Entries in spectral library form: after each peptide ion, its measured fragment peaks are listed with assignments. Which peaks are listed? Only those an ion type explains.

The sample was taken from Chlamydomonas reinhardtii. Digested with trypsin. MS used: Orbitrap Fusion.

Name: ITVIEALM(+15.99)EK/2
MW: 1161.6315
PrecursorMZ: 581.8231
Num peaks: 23
86.097 100 imm(L/I)
173.128 17 internal TV-CO
185.164 18 internal VI-CO
187.144 32 a_2
197.128 44 b_2-H2O
201.123 7 internal TV
213.157 6 internal VI
215.139 31 b_2
276.153 5 y_2
296.195 36 b_3-H2O
314.204 6 b_3
359.191 7 y_3-CH4SO
423.189 11 y_3
536.273 8 y_4
543.309 10 y_5-CH4SO
607.315 32 y_5
672.352 21 y_6-CH4SO
736.350 40 y_6
785.437 31 y_7-CH4SO
849.436 35 y_7
884.505 27 y_8-CH4SO
948.500 31 y_8
1049.537 9 y_9
Certainty: 99%

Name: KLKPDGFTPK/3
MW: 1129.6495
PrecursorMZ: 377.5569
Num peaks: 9
120.081 31 imm(F)
129.102 100 y_1-H2O
130.086 16 y_1-NH3
244.166 45 y_2
345.213 13 y_3
371.881 62 prec-NH3³⁺
445.241 12 y_8²⁺
549.304 12 y_5
761.383 35 y_7
Certainty: 99%

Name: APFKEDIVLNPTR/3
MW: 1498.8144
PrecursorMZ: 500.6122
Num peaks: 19
120.081 8 imm(F)
141.102 9 a_2
169.097 6 b_2
175.119 14 y_1
228.134 9 internal LN
344.668 7 b_6²⁺
356.192 13 y_3-NH3
373.219 80 y_3
470.235 8 y_4-NH3
487.262 83 y_4
545.311 58 a_5
573.305 7 b_5
600.346 100 y_5
688.331 19 b_6
699.415 16 y_6
730.376 9 internal PFKEDI
773.420 8 a_7
801.414 63 b_7
900.483 44 b_8
Certainty: 99%

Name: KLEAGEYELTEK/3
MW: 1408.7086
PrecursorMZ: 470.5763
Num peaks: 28
102.055 10 imm(E)
129.102 26 y_1-H2O
130.086 11 y_1-NH3
136.076 100 imm(Y)
147.113 23 y_1
187.071 8 internal GE
231.097 5 internal TE
242.186 11 b_2
258.144 12 y_2-H2O
265.118 14 internal EY-CO
276.155 15 y_2
293.113 16 internal EY
371.228 13 b_3
377.202 43 y_3
442.266 11 b_4
472.276 8 y_4-H2O
481.276 7 b_5-H2O
490.287 55 y_4
499.288 23 b_5
600.335 8 a_6
601.318 17 y_5-H2O
610.319 6 b_6-H2O
619.329 43 y_5
628.329 62 b_6
763.397 5 a_7
782.392 23 y_6
791.394 18 b_7
920.433 6 b_8
Certainty: 99%

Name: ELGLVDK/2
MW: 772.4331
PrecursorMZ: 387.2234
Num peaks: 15
129.102 36 y_1-H2O
130.086 24 y_1-NH3
143.118 44 internal LG-CO
147.113 53 y_1
171.113 17 internal LG
215.139 78 a_2
225.123 30 b_2-H2O
243.134 10 b_2
244.129 21 y_2-H2O
245.113 8 y_2-NH3
262.139 100 y_2
270.181 10 internal GLV
361.208 95 y_3
474.292 15 y_4
531.312 82 y_5
Certainty: 99%

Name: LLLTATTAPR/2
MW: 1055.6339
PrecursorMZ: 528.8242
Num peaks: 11
175.118 8 y_1
187.143 9 internal LT-CO
199.180 79 a_2
215.139 13 internal LT
227.175 66 b_2
444.256 9 y_4
545.304 37 y_5
616.341 60 y_6
717.388 100 y_7
830.473 89 y_8
943.560 11 y_9
Certainty: 99%